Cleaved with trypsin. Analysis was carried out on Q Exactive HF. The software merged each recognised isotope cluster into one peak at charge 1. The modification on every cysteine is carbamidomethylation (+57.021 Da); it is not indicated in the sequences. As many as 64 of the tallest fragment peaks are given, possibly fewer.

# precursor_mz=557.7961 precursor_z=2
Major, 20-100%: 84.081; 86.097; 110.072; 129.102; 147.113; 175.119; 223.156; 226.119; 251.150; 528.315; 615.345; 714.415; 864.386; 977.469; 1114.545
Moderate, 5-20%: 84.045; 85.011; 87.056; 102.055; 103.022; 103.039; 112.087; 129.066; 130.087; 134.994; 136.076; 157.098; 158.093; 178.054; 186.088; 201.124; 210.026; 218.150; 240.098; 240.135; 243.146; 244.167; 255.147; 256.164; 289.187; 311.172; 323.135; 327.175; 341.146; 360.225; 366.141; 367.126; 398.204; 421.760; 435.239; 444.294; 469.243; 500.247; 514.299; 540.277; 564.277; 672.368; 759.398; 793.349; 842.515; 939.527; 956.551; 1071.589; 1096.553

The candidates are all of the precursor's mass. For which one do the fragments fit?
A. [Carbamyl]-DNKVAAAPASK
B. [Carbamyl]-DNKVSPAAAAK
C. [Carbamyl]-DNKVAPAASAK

Choose B, [Carbamyl]-DNKVSPAAAAK. Matches (b and y ions) = 7 for A, 11 for B and 8 for C.

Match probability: 0.90
Fragment ions: [(147.113, "y(1)"), (218.150, "y(2)"), (289.187, "y(3)"), (360.225, "y(4)"), (528.315, "y(6)"), (615.345, "y(7)"), (714.415, "y(8)"), (842.515, "y(9)"), (421.760, "y(9) 2+"), (956.551, "y(10)"), (500.247, "b(4)"), (129.102, "y(1)-H2O"), (130.087, "y(1)-NH3"), (201.124, "y(2)-NH3"), (939.527, "y(10)-NH3"), (240.135, "PAA internal"), (311.172, "PAAA internal"), (84.081, "immonium K-NH3"), (87.056, "immonium N")]